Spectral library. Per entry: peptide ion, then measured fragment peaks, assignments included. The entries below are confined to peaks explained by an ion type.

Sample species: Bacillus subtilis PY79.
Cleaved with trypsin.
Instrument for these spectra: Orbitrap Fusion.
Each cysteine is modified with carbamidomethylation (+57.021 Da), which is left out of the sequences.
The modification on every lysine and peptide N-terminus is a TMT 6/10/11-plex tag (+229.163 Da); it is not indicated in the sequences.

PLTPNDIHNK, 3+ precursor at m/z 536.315
110.071:41.33 "H immonium"
212.103:4.08 "internal PN"
230.171:51.19 "tag ion"
251.151:4.48 "internal IH"
252.110:4.08 "internal HN"
327.131:13.91 "internal PND"
376.277:30.53 "y1"
412.313:6.47 "a2"
440.308:23.26 "b2"
473.293:8.14 "y2-NH3"
490.320:72.49 "y2"
513.361:5.99 "a3"
523.346:7.70 "b3-H2O"
541.356:57.10 "b3"
610.354:4.91 "y3-NH3"
627.380:77.95 "y3"
740.464:9.39 "y4"
752.453:7.00 "b5"
850.457:3.84 "b6-NH3"
867.480:100.00 "b6"
952.571:2.49 "a7"
969.536:2.59 "y6"
980.564:13.58 "b7"
1066.587:15.81 "y7"
1117.616:2.58 "b8"
Assignment confidence: very high, 99%

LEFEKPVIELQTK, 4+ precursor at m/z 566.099
102.055:4.13 "E immonium"
120.081:9.89 "F immonium"
169.134:5.48 "internal PV-CO"
197.129:7.29 "internal PV"
230.171:38.40 "tag ion"
315.260:3.89 "a1"
343.255:13.16 "b1"
376.277:35.69 "y1"
472.299:7.57 "b2"
477.325:33.35 "y2"
487.310:3.77 "internal EK"
570.344:5.59 "y8-NH3++"
587.371:10.25 "y3-H2O"
588.358:11.79 "y3-NH3"
605.384:13.51 "y3"
619.368:3.98 "b3"
718.469:4.63 "y4"
748.411:7.84 "b4"
1077.672:10.27 "a5"
1087.658:5.09 "b5-H2O"
1105.669:100.00 "b5"
1202.722:8.90 "b6"
1273.795:44.17 "a7"
1301.791:82.32 "b7"
1386.879:13.82 "a8"
1414.876:38.50 "b8"
1515.922:14.33 "a9"
1543.918:65.28 "b9"
1656.992:4.45 "b10"
Assignment confidence: very high, 99%

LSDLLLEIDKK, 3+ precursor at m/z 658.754
230.171:42.57 "tag ion"
315.260:8.12 "a1"
316.151:2.97 "internal SDL"
343.255:7.08 "b1"
376.277:32.15 "y1"
430.287:2.54 "b2"
545.315:21.70 "b3"
733.535:29.02 "y2"
771.483:16.93 "b5"
848.563:5.05 "y3"
884.567:7.24 "b6"
961.647:10.62 "y4"
1013.609:9.39 "b7"
1090.688:6.97 "y5"
1126.692:3.01 "b8"
1203.773:10.44 "y6"
1241.721:10.14 "b9"
1316.851:2.76 "y7"
1429.943:9.42 "y8"
1632.002:10.10 "y10"
1974.249:100.00 "precursor"
Assignment confidence: very high, 99%

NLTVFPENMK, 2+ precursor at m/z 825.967
120.081:15.39 "F immonium"
230.170:100.00 "tag ion"
316.219:11.33 "a1"
341.146:5.83 "internal PEN"
344.214:38.30 "b1"
376.276:39.28 "y1"
429.303:15.49 "a2"
457.298:26.86 "b2"
507.318:9.62 "y2"
540.336:11.48 "b3-H2O"
558.346:50.20 "b3"
621.360:14.15 "y3"
629.420:9.94 "a4"
639.404:13.84 "b4-H2O"
657.415:33.14 "b4"
750.404:5.04 "y4"
776.489:8.41 "a5"
804.482:21.92 "b5"
847.456:53.72 "y5"
994.525:25.18 "y6"
1093.593:7.69 "y7"
1194.641:7.19 "y8"
1650.927:37.80 "precursor"
Assignment confidence: very high, 99%